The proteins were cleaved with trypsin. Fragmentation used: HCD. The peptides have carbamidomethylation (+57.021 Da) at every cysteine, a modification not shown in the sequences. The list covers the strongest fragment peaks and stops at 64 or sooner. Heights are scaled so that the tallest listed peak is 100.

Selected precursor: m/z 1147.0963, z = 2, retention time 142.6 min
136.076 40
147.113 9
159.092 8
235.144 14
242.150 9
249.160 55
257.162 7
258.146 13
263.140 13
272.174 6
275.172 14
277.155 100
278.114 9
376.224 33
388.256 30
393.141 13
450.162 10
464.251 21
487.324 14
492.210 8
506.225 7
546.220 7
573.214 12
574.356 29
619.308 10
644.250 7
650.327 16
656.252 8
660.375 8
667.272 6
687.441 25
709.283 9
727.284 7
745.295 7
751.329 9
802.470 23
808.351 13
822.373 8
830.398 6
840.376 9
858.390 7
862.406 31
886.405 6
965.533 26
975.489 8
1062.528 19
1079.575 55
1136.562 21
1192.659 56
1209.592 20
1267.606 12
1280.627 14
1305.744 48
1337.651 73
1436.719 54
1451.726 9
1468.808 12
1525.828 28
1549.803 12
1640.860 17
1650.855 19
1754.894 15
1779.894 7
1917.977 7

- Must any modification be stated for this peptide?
  The answer is no.

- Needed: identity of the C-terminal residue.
  Residue: lysine (K).

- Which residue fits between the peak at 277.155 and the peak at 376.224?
  Between the peaks lies a gap of 99.069, matching valine (V), for which the residue mass is 99.068.

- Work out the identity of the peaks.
  147.11 (y1 +K) | 275.17 (y2 +Q) | 388.26 (y3 +L) | 487.32 (y4 +V) | 574.36 (y5 +S) | 687.44 (y6 +L) | 802.47 (y7 +D) | 965.53 (y8 +Y) | 1079.58 (y9 +N) | 1192.66 (y10 +L) | 1305.74 (y11 +L) | 1468.81 (y12 +Y) | 1525.83 (y13 +G) | 1640.86 (y14 +D) | 1754.89 (y15 +N) | 1917.98 (y16 +Y) | 277.16 (b2 +LY) | 376.22 (b3 +V) | 257.16 (y2-H2O) | 258.15 (y2-NH3) | 751.33 (b6-NH3) | 808.35 (b7-NH3) | 249.16 (a2) | 235.14 (internal YV-CO) | 242.15 (internal LQ) | 263.14 (internal YV) | 278.11 (internal YN) | 393.14 (internal YND) | 450.16 (internal YNDG) | 492.21 (internal VYND) | 506.23 (internal LNYD) | 136.08 (immonium Y)

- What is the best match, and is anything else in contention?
  LYVYNDGYLLNYDLSVLQK 99%

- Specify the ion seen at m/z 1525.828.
  m/z: 1525.828 | Ion: y13 | Description: the last 13 residues (GYLLNYDLSVLQK), charge 1+

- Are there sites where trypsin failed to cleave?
  No site was missed.